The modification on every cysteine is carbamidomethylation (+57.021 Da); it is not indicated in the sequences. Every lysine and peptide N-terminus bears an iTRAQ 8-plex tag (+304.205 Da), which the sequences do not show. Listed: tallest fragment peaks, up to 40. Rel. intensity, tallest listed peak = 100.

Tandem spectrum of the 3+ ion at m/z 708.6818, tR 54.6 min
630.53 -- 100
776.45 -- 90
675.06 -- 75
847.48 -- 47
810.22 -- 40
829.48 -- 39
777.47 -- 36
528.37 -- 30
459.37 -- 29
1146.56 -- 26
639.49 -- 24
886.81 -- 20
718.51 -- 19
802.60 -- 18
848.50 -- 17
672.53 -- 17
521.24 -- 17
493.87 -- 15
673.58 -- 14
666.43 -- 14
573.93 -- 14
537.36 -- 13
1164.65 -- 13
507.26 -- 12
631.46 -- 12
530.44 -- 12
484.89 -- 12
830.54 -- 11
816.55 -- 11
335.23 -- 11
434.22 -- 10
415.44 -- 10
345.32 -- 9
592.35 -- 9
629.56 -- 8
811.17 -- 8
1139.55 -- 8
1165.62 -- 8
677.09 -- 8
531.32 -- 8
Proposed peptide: PEVADTCSLASPASVCR
Assignment confidence: 99%
Modifications: only the fixed ones
Monoisotopic mass: 2123.0294 Da
Precursor mass error: -2.7 ppm
Explained intensity: 63%
Bond coverage: 9 of 16
Observed mass: 2123.024 Da
Marked peaks: 630.53 [b3 or b9-H2O++], 776.45 [y7], 675.06 [b10++], 847.48 [y8], 777.47 [y7 isotope], 1146.56 [b8-H2O], 639.49 [b9++], 718.51 [b11++], 802.60 [b13++], 848.50 [y8 isotope], 521.24 [y4], 573.93 [b8-H2O++], 1164.65 [b8], 816.55 [b5], 335.23 [y2], 434.22 [y3], 415.44 [y8-H2O++], 345.32 [y6++], 592.35 [y5], 1165.62 [b8 isotope]

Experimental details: Derived from Rattus rattus. Sample conditions: material: INS-1E insulinoma cells; strain: INS-1E. Digest: trypsin. Data were collected with CID fragmentation on LTQ Orbitrap Velos. Fragment m/z values are accurate only to about 0.5.